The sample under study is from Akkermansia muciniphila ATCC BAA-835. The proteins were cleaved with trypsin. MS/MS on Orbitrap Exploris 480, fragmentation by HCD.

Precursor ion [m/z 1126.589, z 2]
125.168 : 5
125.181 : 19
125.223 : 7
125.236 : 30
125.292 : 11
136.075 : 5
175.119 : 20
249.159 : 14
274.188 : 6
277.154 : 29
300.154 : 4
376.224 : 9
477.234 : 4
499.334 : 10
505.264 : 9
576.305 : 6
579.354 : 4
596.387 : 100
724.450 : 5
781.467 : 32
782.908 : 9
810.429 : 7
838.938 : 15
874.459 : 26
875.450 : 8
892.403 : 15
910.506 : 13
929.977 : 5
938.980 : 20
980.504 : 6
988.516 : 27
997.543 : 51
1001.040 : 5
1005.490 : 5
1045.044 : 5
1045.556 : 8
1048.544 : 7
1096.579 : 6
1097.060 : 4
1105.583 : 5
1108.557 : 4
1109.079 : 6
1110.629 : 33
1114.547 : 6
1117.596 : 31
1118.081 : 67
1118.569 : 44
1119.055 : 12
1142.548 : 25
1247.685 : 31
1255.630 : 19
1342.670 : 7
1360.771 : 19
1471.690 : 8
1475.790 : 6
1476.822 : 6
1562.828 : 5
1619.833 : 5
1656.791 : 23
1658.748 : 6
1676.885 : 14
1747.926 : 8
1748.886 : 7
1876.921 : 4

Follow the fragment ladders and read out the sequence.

In neutral form, the 2+ precursor at m/z 1126.589 has a mass of 2251.163 Da.

y-ion series, C-terminus onward, starting at 19.018 (water plus a proton):
y1 175.119: +156.101 = R
y2 274.188: +99.069 = V
y4 499.334: +225.146 = perhaps K + P (order unknown)
y5 596.387: +97.053 = P
y6 724.450: +128.063 = Q
y7 781.467: +57.017 = G
y8 910.506: +129.039 = E
y9 997.543: +87.037 = S
y10 1110.629: +113.086 = L/I
y11 1247.685: +137.056 = H
y12 1360.771: +113.086 = L/I
y13 1475.790: +115.019 = D
y14 1562.828: +87.038 = S
y15 1619.833: +57.005 = G
MH+ minus the last y ion: 632.34 = residues left unassigned

Series: b; read from: N-terminus; start: a proton (1.007):
b2 277.154: +276.147 = perhaps L/I + Y (order unknown)
b3 376.224: +99.070 = V
b4 505.264: +129.040 = E
b5 576.305: +71.041 = A
b(n) 892.403: +316.098 = residues left unassigned
b(n) 1005.490: +113.087 = L/I
b(n) 1142.548: +137.058 = H
b(n) 1255.630: +113.082 = L/I
b(n) 1342.670: +87.040 = S
b(n) 1656.791: +314.121 = perhaps Q + W (order unknown)

The complement of y 1619.833 lies 57.04 from b 576.305: G

What the steps support is {276.147}VEAGGSDLHLSEGQP{225.146}VR; they leave the rest open. I and L are not distinguished.

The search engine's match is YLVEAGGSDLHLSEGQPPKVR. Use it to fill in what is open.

276.147 Da is YL, whose residues add up to 276.147.
225.146 Da is PK, whose residues add up to 225.148.
The whole peptide comes to 2251.160 Da, against 2251.163 measured.

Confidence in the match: confident
Ions assigned:
- y1, 175.119
- y2, 274.188
- y4, 499.334
- y5, 596.387
- y6, 724.450
- y7, 781.467
- y8, 910.506
- y9, 997.543
- y10, 1110.629
- y11, 1247.685
- y12, 1360.771
- y13, 1475.790
- y14, 1562.828
- y15, 1619.833
- y15(2+), 810.429
- y16, 1676.885
- y16(2+), 838.938
- y17, 1747.926
- y17(2+), 874.459
- y18(2+), 938.980
- y19(2+), 988.516
- y20(2+), 1045.044
- b2, 277.154
- b3, 376.224
- b4, 505.264
- b5, 576.305
- b9, 892.403
- b10, 1005.490
- b11, 1142.548
- b12, 1255.630
- b13, 1342.670
- b14, 1471.690
- b16, 1656.791
- y5-NH3, 579.354
- y9-NH3, 980.504
- y18-H2O(2+), 929.977
- a2, 249.159
- a11, 1114.547
- precursor-H2O(2+), 1117.596
- precursor-NH3(2+), 1118.081
- internal VEA, 300.154
- imm(Y), 136.075